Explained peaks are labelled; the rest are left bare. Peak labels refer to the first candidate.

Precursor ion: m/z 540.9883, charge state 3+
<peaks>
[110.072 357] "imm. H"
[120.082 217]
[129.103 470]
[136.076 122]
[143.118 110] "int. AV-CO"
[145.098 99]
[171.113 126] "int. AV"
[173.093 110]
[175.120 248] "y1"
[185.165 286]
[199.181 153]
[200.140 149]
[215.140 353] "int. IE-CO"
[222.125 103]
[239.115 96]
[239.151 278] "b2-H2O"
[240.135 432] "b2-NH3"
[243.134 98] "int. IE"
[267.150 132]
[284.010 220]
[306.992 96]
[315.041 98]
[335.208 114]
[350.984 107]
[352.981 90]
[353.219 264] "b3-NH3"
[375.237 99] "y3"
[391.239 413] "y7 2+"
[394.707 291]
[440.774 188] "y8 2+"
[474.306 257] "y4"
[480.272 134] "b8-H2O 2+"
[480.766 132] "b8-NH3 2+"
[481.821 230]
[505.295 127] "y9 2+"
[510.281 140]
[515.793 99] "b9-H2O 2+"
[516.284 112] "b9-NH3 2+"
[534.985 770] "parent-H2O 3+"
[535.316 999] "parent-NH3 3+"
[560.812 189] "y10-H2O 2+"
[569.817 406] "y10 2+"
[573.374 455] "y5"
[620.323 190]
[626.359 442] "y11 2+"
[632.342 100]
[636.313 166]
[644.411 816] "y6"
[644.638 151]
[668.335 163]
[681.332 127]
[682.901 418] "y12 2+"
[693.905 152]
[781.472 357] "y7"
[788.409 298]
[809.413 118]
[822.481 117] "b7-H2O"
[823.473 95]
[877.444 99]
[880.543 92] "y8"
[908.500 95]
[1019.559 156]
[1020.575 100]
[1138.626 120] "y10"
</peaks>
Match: QKLIEEVHAVVTVR (prob. 99%)
Modified residues: none | Chemical formula: C72H125N21O21 | Mass error: +4.4 ppm | Measured neutral mass: 1619.943 Da | Order not shown by the fragments: Q1-K2, T12-V13

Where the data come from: Derived from Homo sapiens. Peptides were generated by digestion with trypsin. Peptides were fragmented with HCD.